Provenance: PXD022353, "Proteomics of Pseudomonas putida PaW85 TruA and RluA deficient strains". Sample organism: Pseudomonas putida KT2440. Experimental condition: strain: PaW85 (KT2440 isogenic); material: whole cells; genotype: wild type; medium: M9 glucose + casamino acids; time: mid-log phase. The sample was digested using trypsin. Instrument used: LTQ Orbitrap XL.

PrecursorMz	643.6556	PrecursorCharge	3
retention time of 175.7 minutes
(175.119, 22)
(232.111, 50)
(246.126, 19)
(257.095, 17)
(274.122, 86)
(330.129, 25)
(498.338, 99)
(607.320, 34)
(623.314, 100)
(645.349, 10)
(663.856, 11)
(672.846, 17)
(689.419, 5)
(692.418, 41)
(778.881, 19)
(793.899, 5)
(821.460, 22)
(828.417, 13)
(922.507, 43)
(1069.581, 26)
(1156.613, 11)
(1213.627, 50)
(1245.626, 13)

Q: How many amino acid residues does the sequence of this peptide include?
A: Its length is 17 residues.

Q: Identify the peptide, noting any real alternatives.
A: IC[Carbamidomethyl]VDDLGSFTEGHPLLR
Conf.: 99%
Alternatives: none in contention

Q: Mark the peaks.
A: 175.12 y1+, 498.34 y4+, 692.42 y6+, 821.46 y7+, 922.51 y8+, 1069.58 y9+, 1156.61 y10+, 1213.63 y11+, 607.32 y11++, 663.86 y12++, 778.88 y14++, 828.42 y15++, 274.12 b2+, 246.13 a2+, 330.13 int VDD

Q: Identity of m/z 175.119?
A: Assignment for m/z 175.119: y1+, i.e. the last residue (R), charge 1+.